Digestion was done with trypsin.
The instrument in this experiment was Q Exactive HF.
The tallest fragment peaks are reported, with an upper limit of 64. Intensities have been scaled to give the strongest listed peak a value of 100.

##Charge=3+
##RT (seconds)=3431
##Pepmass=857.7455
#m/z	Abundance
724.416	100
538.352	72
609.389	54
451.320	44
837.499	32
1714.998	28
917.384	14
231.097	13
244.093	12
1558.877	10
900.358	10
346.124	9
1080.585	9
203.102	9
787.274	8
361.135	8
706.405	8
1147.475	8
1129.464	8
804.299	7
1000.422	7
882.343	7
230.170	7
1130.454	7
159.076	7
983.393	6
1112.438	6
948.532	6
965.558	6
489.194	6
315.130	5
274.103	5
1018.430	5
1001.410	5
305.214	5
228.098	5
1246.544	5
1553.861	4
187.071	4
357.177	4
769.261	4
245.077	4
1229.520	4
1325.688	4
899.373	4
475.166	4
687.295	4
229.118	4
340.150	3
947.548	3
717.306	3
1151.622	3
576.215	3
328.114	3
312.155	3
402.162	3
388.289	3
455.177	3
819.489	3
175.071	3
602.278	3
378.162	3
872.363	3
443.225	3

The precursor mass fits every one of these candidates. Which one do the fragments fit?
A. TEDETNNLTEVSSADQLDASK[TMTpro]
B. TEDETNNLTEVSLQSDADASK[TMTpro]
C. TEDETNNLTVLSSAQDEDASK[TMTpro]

(A)

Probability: 99%
Identified fragments: 159.076 is SA internal, 175.071 is SS internal, 187.071 is AD internal, 203.102 is a2, 229.118 is EV internal, 231.097 is b2, 244.093 is DQ internal, 245.077 is ED internal, 274.103 is SAD internal, 305.214 is whole tag, 315.130 is ADQ internal, 328.114 is b3-H2O, 346.124 is b3, 357.177 is DQL internal, 361.135 is SSAD internal, 402.162 is SADQ internal, 443.225 is TNNL internal, 451.320 is y1, 475.166 is b4, 538.352 is y2, 576.215 is b5, 609.389 is y3, 706.405 is y4-H2O, 724.416 is y4, 787.274 is b7-NH3, 804.299 is b7, 819.489 is y5-H2O, 837.499 is y5, 899.373 is b8-H2O, 900.358 is b8-NH3, 917.384 is b8, 947.548 is y6-H2O, 948.532 is y6-NH3, 965.558 is y6, 1000.422 is b9-H2O, 1001.410 is b9-NH3, 1018.430 is b9, 1080.585 is y7, 1129.464 is b10-H2O, 1130.454 is b10-NH3, 1147.475 is b10, 1151.622 is y8, 1229.520 is b11-NH3, 1246.544 is b11, 1325.688 is y10